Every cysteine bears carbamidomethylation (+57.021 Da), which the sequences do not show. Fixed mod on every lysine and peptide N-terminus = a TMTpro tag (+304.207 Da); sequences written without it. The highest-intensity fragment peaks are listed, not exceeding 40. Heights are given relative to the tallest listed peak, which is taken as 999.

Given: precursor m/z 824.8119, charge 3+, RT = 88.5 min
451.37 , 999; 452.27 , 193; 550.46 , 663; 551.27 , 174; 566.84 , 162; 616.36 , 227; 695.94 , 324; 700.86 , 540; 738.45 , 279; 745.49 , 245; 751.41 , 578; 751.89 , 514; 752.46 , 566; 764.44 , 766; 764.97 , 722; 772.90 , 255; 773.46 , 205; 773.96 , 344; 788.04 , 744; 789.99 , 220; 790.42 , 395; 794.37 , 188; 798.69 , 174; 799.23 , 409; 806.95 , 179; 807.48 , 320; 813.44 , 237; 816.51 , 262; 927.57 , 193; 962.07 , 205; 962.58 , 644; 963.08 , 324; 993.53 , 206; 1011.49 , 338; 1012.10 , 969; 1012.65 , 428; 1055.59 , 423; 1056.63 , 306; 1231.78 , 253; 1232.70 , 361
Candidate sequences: {"ADLIVTTGGVSVGAYDVVK": "leaning, 75%", "ADLLVTTGGVSVGAYDVVK": "doubtful, 15%"}
Peak identities, taking the likeliest candidate:
451.37,y1
452.27,y1 M+1
550.46,y2
551.27,y2 M+1
566.84,b9++
616.36,b10++
764.44,y4
773.46,b14++
816.51,b5
927.57,y5
962.07,b17++
1011.49,b18++
1055.59,y7
1056.63,y7 M+1
1231.78,b10

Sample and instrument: The biological source of the sample is Streptomyces formicae. Conditions of this sample: material: whole-cell biomass; medium: SFM agar; time: 5 days growth. Enzyme used for proteolysis: trypsin. Spectra were recorded on Orbitrap Eclipse using CID fragmentation. The fragment scans are low resolution (about ±0.5 m/z).